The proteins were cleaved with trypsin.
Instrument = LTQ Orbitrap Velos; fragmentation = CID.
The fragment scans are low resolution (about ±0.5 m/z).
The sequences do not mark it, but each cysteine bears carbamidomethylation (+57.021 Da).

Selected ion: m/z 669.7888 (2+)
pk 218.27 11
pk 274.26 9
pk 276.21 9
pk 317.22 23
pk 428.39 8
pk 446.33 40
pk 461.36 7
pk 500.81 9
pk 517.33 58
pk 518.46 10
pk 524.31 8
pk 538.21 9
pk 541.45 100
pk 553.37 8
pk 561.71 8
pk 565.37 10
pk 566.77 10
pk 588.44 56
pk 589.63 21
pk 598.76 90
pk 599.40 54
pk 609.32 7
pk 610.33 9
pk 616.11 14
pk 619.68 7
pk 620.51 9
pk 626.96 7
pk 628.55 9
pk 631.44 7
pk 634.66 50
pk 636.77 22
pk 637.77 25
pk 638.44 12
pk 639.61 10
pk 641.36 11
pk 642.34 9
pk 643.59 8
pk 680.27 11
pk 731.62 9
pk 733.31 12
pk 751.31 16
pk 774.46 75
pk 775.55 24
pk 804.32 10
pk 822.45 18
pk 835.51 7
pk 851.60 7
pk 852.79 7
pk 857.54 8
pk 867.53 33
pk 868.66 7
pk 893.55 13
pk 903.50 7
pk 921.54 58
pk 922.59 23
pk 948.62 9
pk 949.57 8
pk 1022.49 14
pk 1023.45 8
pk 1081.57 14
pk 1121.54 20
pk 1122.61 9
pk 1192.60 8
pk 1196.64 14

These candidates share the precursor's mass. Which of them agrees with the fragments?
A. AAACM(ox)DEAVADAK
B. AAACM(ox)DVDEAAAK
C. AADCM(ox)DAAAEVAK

C; AADCM(ox)DAAAEVAK.

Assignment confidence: very strong, 99%
Fragment ions:
y2: 218.27
y3: 317.22
y4: 446.33
y5: 517.33
y6: 588.44
y8: 774.46
y9: 921.54
y9^2+: 461.36
y10: 1081.57
y10^2+: 541.45
y11: 1196.64
y11^2+: 598.76
y12^2+: 634.66
b5: 565.37
b6: 680.27
b7: 751.31
b8: 822.45
b9: 893.55
b10: 1022.49
b11: 1121.54
b12: 1192.60
y4-H2O: 428.39
y9-H2O: 903.50
b7-H2O: 733.31
b8-H2O: 804.32
y5 M+1: 518.46
y6 M+1: 589.63
y8 M+1: 775.55
y9 M+1: 922.59
b10 M+1: 1023.45
b11 M+1: 1122.61